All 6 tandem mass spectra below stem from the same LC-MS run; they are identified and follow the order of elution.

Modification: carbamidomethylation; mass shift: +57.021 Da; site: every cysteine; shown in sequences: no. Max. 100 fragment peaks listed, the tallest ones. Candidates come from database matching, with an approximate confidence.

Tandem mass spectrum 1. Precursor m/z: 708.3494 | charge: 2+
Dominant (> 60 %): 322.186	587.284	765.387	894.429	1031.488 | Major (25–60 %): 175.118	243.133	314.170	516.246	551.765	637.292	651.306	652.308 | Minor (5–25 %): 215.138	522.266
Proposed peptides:
#1 IEAAHEKGEEFR - 0.99
Matched intensity: 96%
Ion assignments:
y(10)++	587.28
y(2)	322.19
y(7)	894.43
y(6)	765.39
y(8)	1031.49
y(8)++	516.25
y(5)	637.29
b(3)	314.17
b(2)	243.13
y(9)++	551.77
y(1)	175.12
b(6)	651.31
b(5)	522.27
a(2)	215.14

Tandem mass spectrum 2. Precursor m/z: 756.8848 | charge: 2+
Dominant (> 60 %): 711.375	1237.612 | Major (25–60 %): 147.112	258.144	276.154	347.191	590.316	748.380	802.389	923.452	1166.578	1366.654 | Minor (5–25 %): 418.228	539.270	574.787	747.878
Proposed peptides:
#1 TAGPLRDPDTAAAEK - 0.90
Matched intensity: 100%
Ion assignments:
b(7)	711.38
b(13)	1237.61
b(14)	1366.65
b(9)	923.45
y(2)	276.15
y(8)	802.39
y(3)	347.19
y(1)	147.11
y(6)	590.32
y(2)-H2O	258.14
b(12)	1166.58
precursor-H2O++ iso1	748.38
b(11)-H2O++	539.27
precursor-H2O++	747.88
b(12)-H2O++	574.79
y(4)	418.23

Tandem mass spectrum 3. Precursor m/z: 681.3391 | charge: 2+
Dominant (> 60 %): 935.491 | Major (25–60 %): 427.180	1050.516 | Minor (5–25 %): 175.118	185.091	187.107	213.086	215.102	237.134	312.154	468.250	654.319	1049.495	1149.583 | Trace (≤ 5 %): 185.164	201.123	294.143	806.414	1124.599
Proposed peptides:
#1 DPVDPAINYTTR - 0.90
Matched intensity: 91%
Ion assignments:
y(8)	935.49
y(9)	1050.52
b(4)	427.18
b(3)	312.15
b(2)	213.09
a(2)	185.09
y(1)	175.12
internal VD	215.10
internal VD-CO	187.11
y(5)	654.32
y(8)++	468.25
y(10)	1149.58
b(3)-H2O	294.14

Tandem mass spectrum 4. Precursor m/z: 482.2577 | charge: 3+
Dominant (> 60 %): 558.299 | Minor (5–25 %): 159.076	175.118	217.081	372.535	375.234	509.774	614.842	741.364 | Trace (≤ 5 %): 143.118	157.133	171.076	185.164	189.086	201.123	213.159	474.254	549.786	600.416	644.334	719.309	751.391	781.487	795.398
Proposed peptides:
#1 TDIPAFRPGDTVR - 0.99
Matched intensity: 84%
Ion assignments:
y(10)++	558.30
b(2)	217.08
y(1)	175.12
y(9)++	509.77
y(10)+++	372.54
y(3)	375.23
y(11)++	614.84
y(6)	644.33
a(2)	189.09
internal TV	201.12
y(10)-NH3++	549.79
y(8)++	474.25

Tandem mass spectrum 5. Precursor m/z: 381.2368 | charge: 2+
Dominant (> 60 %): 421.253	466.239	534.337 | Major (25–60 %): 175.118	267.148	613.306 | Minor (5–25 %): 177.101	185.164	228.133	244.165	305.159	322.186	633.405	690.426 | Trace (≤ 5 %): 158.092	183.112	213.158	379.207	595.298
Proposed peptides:
#1 AGVLVFR - 0.99
Matched intensity: 64%
Ion assignments:
y(4)	534.34
y(3)	421.25
y(1)	175.12
y(6)	690.43
y(2)	322.19
b(3)	228.13
y(2)-NH3	305.16
internal VL-CO	185.16
y(5)	633.41
internal VL	213.16
y(1)-NH3	158.09

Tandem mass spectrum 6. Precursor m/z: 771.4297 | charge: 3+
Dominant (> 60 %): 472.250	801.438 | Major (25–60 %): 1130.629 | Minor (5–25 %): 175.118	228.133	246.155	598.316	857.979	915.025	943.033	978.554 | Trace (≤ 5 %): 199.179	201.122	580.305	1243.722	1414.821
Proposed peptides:
#1 GGIEAGLLPGLLPGGRPVADPEAR - 0.90
Matched intensity: 85%
Ion assignments:
y(4)	472.25
y(16)++	801.44
y(19)++	943.03
y(17)++	857.98
y(2)	246.16
b(7)	598.32
y(1)	175.12
b(11)	978.55
b(3)	228.13
b(7)-H2O	580.31

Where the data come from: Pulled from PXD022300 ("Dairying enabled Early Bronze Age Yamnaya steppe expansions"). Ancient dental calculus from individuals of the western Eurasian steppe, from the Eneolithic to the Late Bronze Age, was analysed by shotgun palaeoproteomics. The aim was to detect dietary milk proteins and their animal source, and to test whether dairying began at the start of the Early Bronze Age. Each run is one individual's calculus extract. The sample: organism: Homo sapiens; material: dental calculus (ancient). Protease for the digest: trypsin. Instrument for these spectra: Q Exactive HF.